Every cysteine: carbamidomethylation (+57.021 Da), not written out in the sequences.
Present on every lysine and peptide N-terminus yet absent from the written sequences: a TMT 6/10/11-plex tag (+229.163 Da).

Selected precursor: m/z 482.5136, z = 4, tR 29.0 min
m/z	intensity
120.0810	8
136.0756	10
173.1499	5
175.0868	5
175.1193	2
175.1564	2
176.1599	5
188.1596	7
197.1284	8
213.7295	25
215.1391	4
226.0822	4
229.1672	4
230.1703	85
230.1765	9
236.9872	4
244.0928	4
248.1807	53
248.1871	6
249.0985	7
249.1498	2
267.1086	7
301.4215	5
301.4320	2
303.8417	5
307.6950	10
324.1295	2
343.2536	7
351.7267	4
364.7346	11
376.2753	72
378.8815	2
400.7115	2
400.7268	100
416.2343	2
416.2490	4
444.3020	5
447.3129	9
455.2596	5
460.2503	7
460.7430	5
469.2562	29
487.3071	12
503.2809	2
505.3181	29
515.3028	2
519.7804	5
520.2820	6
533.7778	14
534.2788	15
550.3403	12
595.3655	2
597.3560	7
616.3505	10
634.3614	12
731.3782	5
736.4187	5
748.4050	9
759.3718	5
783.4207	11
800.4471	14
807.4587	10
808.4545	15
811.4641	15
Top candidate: LRDAN(+0.98)HEINEEK (98%)
PTMs: deamidation on N5; Elemental formula: C76[13C]8H137N21[15N]2O28; Precursor error: +2.1 ppm; Backbone bonds with an ion: 9 of 11; Organism: Mus musculus; Observed mass: 1926.025 Da; Order taken from the database: R2-D3, A4-N5
Identified fragments: {"NE-H2O internal": 226.0822, "whole tag": 230.1703, "NE internal": 244.0928, "HE-H2O internal": 249.0985, "HE internal": 267.1086, "b3^2": 307.6950, "AN(+0.98)H internal": 324.1295, "b1": 343.2536, "y1": 376.2753, "b5^2": 400.7268, "b6-H2O^2": 460.2503, "b6-NH3^2": 460.7430, "b6^2": 469.2562, "y2-H2O": 487.3071, "y2": 505.3181, "b7^2": 533.7778, "b7^2+i": 534.2788, "b3-NH3": 597.3560, "y3-H2O": 616.3505, "y3": 634.3614, "y4-NH3": 731.3782, "y4": 748.4050, "b5-NH3": 783.4207, "b5": 800.4471}

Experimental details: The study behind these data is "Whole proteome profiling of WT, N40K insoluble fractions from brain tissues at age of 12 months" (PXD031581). Derived from Mus musculus. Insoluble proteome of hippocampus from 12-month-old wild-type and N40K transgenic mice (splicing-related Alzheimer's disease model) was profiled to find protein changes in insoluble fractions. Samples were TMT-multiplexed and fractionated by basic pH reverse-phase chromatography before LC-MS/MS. Conditions of this sample: run type: fraction series; material: hippocampus; time: 12 months of age; extract: RIPA-insoluble fraction (8 M urea, 2% SDS); tmt mix: wild type and N40K transgenic; fraction: 25. For digestion, trypsin was used. Acquisition: HCD on Q Exactive HF.